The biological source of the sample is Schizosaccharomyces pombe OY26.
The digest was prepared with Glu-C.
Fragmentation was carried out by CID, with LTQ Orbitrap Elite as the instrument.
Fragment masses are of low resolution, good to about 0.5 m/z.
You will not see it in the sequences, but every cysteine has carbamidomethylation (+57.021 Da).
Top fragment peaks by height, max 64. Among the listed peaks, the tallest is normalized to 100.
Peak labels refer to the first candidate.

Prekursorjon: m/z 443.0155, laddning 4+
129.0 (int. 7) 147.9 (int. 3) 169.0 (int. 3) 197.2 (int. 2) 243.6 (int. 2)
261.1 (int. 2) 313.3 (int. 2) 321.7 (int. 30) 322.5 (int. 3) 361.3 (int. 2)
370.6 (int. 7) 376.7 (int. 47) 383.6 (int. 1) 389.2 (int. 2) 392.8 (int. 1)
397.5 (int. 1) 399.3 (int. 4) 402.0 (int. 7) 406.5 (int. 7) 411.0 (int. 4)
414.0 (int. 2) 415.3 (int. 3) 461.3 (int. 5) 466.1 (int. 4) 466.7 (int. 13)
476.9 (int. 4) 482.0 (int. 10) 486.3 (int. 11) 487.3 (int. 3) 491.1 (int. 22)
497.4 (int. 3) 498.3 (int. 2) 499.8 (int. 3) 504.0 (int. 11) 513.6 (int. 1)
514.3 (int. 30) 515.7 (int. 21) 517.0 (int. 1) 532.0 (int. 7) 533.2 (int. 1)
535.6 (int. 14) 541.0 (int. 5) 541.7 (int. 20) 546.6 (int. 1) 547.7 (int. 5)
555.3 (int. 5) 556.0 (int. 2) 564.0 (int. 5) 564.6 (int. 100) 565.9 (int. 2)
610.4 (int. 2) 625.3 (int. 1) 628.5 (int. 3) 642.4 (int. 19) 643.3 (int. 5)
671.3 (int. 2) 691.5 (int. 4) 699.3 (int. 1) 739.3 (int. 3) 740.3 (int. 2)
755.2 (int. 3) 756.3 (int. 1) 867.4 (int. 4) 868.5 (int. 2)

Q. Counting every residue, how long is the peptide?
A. Residues: 16.

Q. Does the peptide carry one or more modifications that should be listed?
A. No, none.

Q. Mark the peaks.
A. {"y1 +E": 147.9, "y2 +L": 261.1, "y3 +K": 389.2, "y9^2": 515.7, "y10^2 +P": 564.6, "y10^3": 376.7, "y11^2 +K": 628.5, "b5": 514.3, "b6 +K": 642.4, "b6^2": 321.7, "b7 +P": 739.3, "b14^2": 755.2, "b14^3": 504.0, "b15^3 +L": 541.7, "a5": 486.3, "y8^2 or y13^3": 466.7, "b6 M+1": 643.3, "b7 M+1": 740.3}

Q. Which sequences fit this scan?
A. RKSAAKPVGRTVEKLE 0.99

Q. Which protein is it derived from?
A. Ribosome-associated protein oga1 (oga1, O42914), residues 184 to 199.

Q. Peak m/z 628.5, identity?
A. m/z 628.5, ion y11^2, the last 11 residues (KPVGRTVEKLE), charge 2+.